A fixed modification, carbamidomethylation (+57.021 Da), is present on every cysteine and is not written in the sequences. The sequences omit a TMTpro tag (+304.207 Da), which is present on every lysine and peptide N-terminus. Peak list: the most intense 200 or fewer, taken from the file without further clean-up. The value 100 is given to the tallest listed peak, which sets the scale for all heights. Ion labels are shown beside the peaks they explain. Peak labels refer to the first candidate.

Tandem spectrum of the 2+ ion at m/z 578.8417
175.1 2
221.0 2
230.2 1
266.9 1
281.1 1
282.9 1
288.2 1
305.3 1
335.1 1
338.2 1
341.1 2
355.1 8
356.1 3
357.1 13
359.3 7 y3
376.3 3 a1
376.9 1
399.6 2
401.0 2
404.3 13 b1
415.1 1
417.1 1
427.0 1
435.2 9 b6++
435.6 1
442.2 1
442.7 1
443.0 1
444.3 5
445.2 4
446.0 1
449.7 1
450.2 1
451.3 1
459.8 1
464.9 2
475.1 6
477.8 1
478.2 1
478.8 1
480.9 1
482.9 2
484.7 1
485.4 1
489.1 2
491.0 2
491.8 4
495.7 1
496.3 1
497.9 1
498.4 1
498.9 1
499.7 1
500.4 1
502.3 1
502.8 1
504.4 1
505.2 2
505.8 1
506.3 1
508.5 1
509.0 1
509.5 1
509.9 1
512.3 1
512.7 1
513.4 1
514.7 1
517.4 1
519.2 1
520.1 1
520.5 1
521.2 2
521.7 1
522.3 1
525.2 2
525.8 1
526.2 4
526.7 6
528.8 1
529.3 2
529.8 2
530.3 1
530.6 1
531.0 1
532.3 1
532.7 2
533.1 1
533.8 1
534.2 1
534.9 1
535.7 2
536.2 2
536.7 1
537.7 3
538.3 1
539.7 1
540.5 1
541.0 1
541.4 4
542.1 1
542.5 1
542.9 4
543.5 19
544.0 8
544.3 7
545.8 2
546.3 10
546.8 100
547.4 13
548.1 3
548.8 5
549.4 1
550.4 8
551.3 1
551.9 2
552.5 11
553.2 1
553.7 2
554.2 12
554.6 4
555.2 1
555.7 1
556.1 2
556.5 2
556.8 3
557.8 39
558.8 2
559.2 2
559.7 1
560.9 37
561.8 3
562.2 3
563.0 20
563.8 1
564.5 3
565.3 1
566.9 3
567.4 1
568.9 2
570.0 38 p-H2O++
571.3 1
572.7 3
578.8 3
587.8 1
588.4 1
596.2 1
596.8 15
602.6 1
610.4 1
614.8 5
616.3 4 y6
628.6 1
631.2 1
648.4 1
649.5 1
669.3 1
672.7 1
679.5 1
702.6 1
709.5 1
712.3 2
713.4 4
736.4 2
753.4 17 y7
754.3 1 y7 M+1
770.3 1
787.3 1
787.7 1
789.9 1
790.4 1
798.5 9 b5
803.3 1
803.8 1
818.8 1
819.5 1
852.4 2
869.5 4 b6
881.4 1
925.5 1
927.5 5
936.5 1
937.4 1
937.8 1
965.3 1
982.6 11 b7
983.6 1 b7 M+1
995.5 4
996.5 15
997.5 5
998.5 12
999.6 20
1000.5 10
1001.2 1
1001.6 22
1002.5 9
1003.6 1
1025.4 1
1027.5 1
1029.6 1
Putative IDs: {"VHGAEALR": 0.90}
Modifications: only the fixed ones; Formula: C44[13C]7H86N14[15N]2O14; Precursor mass error: +0.3 ppm; Explained intensity: 15%; Bond coverage: 5 of 7; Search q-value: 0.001; From protein: Suppressor of fused-like domain-containing protein (KY5_5265, A0A291QFP9); Protein positions: 166-173; Organism: Streptomyces formicae; Precursor neutral mass: 1155.669 Da; Order taken from the database: G3-E5

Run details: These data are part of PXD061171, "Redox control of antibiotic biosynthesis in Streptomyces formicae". This sample is of Streptomyces formicae origin. Proteolytic enzyme: trypsin. Fragmentation: CID; instrument: Orbitrap Eclipse. Fragment tolerance: 0.5 m/z.